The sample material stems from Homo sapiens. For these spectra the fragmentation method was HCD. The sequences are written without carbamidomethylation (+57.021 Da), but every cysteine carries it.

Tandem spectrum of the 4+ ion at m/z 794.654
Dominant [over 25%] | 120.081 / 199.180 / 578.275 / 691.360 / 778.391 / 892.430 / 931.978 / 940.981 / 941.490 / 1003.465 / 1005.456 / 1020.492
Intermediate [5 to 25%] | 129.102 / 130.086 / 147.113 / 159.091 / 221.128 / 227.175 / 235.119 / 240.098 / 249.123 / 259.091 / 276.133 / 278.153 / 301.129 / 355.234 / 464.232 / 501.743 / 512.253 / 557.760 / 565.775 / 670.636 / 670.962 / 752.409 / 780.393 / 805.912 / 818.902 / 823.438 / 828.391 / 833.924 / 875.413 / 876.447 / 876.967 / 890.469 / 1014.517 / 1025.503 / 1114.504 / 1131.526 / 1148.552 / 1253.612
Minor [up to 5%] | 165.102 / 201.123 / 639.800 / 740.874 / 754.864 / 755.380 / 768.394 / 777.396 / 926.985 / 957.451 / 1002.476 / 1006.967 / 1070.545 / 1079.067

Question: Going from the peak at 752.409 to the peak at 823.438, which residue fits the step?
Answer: Delta = 71.029; match: alanine (A) (residue mass 71.037).

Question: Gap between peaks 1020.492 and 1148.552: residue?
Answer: Gap 128.060: glutamine (Q), residue mass 128.059.

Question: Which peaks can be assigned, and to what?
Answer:
* 120.081 = F immonium
* 129.102 = y1-H2O
* 130.086 = y1-NH3
* 147.113 = y1
* 159.091 = W immonium
* 199.180 = a2
* 201.123 = int. SL
* 221.128 = int. TF-CO
* 227.175 = b2
* 235.119 = int. PH
* 249.123 = int. TF
* 276.133 = int. FQ
* 278.153 = y2
* 301.129 = int. HY
* 355.234 = b3
* 464.232 = y3
* 501.743 = y8-H2O²⁺
* 565.775 = y9-H2O²⁺
* 578.275 = y4
* 639.800 = y10-NH3²⁺
* 691.360 = y5
* 752.409 = b6
* 755.380 = y12²⁺
* 778.391 = y6
* 823.438 = b7
* 833.924 = b15²⁺
* 875.413 = y7-NH3
* 890.469 = b16²⁺
* 892.430 = y7
* 931.978 = b17-H2O²⁺
* 1002.476 = y8-H2O
* 1003.465 = y8-NH3
* 1014.517 = b18²⁺
* 1020.492 = y8
* 1025.503 = b9
* 1131.526 = y9-NH3
* 1148.552 = y9
* 1253.612 = b11

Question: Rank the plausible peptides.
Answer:
1. LIQPHYASDLDKVEGLTFQQNSLNWMK	0.99

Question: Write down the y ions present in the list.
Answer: y1, y2, y3, y4, y5, y6, y7, y8, y9 and y12.